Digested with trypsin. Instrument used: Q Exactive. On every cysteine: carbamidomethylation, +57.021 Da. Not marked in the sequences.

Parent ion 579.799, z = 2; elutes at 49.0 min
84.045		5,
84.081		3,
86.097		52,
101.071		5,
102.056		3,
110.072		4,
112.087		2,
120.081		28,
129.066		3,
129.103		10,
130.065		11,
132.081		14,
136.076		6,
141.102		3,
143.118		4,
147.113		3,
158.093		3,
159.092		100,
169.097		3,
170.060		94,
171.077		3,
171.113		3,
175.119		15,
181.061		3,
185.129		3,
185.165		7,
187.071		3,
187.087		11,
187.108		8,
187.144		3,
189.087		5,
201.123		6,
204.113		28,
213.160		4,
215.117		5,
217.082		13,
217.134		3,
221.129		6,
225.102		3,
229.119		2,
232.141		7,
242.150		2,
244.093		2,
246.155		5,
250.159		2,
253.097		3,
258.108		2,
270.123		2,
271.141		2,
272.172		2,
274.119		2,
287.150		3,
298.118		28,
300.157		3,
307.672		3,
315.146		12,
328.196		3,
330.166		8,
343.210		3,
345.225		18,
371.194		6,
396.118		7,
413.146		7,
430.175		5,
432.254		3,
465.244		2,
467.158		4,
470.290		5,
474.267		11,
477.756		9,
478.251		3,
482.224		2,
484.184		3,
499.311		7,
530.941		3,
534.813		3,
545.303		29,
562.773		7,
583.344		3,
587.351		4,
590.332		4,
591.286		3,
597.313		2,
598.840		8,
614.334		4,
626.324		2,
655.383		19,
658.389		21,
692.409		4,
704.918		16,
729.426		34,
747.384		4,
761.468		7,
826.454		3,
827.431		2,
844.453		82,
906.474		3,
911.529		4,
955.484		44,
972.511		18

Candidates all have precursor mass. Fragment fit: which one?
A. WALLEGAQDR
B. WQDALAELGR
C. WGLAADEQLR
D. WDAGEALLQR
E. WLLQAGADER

B. b and y ions that find a matching peak: 2 for A, 11 for B, 3 for C, 4 for D and 2 for E.

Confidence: 0.99
Labelled peaks: 84.045 immonium E-H2O; 86.097 immonium L/I; 101.071 immonium Q; 102.056 immonium E; 112.087 immonium R-NH3; 143.118 int. LG-CO; 158.093 y1-NH3; 159.092 immonium W; 171.113 int. LG; 175.119 y1; 185.129 int. AL; 187.071 int. DA; 232.141 y2; 244.093 int. QD; 287.150 a2; 298.118 b2-NH3; 300.157 int. DAL; 315.146 b2; 328.196 y3-NH3; 345.225 y3; 371.194 int. DALA; 413.146 b3-NH3; 430.175 b3; 474.267 y4; 477.756 y9-H2O 2+; 484.184 b4-NH3; 545.303 y5; 658.389 y6; 729.426 y7; 827.431 y8-NH3; 844.453 y8; 955.484 y9-NH3; 972.511 y9
Further peaks fit a co-eluting peptide: TDIVIQEIVIDRRPA, 3+, precursor 580.00. Ions: 187.108 y2; 217.082 b2; 330.166 b3; 343.210 y3; 499.311 y4; 614.334 y5